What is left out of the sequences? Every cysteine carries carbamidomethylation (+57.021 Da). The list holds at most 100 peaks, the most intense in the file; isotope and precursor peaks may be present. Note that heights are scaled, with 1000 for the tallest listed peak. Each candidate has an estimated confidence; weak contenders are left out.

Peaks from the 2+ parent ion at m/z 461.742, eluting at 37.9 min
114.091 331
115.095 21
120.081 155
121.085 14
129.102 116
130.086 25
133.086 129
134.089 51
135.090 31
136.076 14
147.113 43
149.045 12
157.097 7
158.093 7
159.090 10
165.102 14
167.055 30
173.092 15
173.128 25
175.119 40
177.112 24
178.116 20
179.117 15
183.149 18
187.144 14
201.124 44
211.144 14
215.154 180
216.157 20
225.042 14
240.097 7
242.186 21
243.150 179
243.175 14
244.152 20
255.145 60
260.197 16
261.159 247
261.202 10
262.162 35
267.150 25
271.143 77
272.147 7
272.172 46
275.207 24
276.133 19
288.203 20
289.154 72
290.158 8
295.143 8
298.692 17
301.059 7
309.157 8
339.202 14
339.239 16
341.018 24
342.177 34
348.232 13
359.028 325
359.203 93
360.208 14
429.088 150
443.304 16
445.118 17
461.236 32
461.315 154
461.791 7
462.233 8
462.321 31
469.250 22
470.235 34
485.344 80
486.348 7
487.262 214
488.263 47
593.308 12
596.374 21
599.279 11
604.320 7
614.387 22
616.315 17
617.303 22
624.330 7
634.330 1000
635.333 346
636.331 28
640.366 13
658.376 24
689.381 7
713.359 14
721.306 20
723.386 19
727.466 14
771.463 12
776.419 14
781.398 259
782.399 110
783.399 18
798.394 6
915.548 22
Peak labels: 634.330 y_5, 635.333 y_5 isotope, 114.091 a_1, 781.398 y_6, 261.159 a_2, 487.262 y_4, 120.081 imm(F), 782.399 y_6 isotope, 359.203 y_3, 271.143 b_2-H2O, 289.154 b_2, 255.145 y_2-NH3, 488.263 y_4 isotope, 272.172 y_2, 175.119 y_1, 262.162 a_2 isotope, 470.235 y_4-NH3, 342.177 y_3-NH3, 636.331 y_5 2nd isotope, 267.150 int FF-CO, 617.303 y_5-NH3, 469.250 y_4-H2O, 115.095 a_1 isotope, 276.133 int FQ, 783.399 y_6 2nd isotope, 616.315 y_5-H2O, 121.085 imm(F) isotope, 360.208 y_3 isotope, 295.143 int FF, 309.157 y_5-NH3++, 290.158 b_2 isotope, 272.147 b_2-H2O isotope, 158.093 y_1-NH3
Candidate: [Acetyl]-VFFQSPR
Confidence: 0.99
Modified residues: acetylation on the N-terminus; Formula: C44H63N11O11; Bonds covered: 6 of 6; Measured neutral mass: 921.469 Da; Stretches of unproven order: none

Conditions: Organism: Homo sapiens. The protease used was trypsin. Fragmentation by HCD.